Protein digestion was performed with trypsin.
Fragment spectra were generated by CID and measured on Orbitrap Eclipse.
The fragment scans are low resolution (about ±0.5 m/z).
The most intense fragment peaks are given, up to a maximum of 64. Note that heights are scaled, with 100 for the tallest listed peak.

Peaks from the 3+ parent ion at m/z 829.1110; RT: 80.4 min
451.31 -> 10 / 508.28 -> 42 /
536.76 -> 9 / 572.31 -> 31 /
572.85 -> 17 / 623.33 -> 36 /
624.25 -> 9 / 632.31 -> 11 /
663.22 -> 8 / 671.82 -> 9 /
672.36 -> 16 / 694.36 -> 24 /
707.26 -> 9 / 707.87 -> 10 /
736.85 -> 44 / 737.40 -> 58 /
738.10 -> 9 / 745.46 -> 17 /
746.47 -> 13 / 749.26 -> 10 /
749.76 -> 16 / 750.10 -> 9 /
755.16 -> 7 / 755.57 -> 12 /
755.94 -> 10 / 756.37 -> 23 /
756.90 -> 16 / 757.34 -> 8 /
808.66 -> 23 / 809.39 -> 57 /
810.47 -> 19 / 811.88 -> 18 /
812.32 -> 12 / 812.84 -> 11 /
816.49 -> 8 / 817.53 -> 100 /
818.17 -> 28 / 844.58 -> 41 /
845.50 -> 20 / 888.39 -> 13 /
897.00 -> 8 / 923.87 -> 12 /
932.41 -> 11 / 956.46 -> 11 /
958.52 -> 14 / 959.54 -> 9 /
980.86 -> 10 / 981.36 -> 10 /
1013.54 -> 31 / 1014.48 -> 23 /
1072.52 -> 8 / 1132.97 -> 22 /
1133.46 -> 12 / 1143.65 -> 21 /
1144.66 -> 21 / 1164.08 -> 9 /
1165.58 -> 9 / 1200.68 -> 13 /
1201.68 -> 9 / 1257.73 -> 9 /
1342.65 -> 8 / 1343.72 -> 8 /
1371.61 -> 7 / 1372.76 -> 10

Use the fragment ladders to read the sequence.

Precursor m/z 829.1110 at 3+ works out to 2484.311 Da neutral mass.

y-ion series, C-terminus onward, starting at 19.018 (water plus a proton):
y1 451.31: +432.29 = K(+304.21)
y2 508.28: +56.97 = G
y3 623.33: +115.05 = D
y4 694.36: +71.03 = A
y5 809.39: +115.03 = D
y6 956.46: +147.07 = F
y7 1013.54: +57.08 = G
y? 1342.65: +329.11 = a stretch of undetermined residues
Gap from the last y ion to MH+: 1142.67 = a stretch of undetermined residues

Start at 1.007 (a proton) and follow the b series from the N-terminus:
b? 632.31: +631.30 = a stretch of undetermined residues
b? 745.46: +113.15 = L/I
b? 844.58: +99.12 = V
b? 958.52: +113.94 = N
b? 1072.52: +114.00 = N
b? 1143.65: +71.13 = A
b? 1200.68: +57.03 = G
b? 1257.73: +57.05 = G
b? 1371.61: +113.88 = N

Between the cleavages of b 1371.61 and y 1013.54, by the precursor mass: 101.18 = T

Putting the steps together: <gap 631.30>LVNNAGGNTGFDADGK[TMTpro]. This is not a full sequence. Mass does not tell L from I, so L stands for either.

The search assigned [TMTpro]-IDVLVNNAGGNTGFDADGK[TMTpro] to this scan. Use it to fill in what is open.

- [TMTpro]-IDV: calculated 631.387, observed 631.30
Its calculated mass is 2484.311 Da, and the precursor gives 2484.311.

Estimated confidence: 99%
Marked peaks: 451.31 is y1, 508.28 is y2, 572.31 is b8(2+), 623.33 is y3, 624.25 is y3 iso1, 632.31 is b3, 671.82 is y11(2+), 694.36 is y4, 707.26 is y12(2+), 737.40 is b12(2+), 745.46 is b4, 755.16 is y13-H2O(2+), 809.39 is y5, 810.47 is y5 iso1, 816.49 is a5, 844.58 is b5, 845.50 is b5 iso1, 932.41 is b16(2+), 956.46 is y6, 958.52 is b6, 959.54 is b6 iso1, 1013.54 is y7, 1014.48 is y7 iso1, 1072.52 is b7, 1143.65 is b8, 1200.68 is b9, 1201.68 is b9 iso1, 1257.73 is b10, 1342.65 is y11, 1371.61 is b11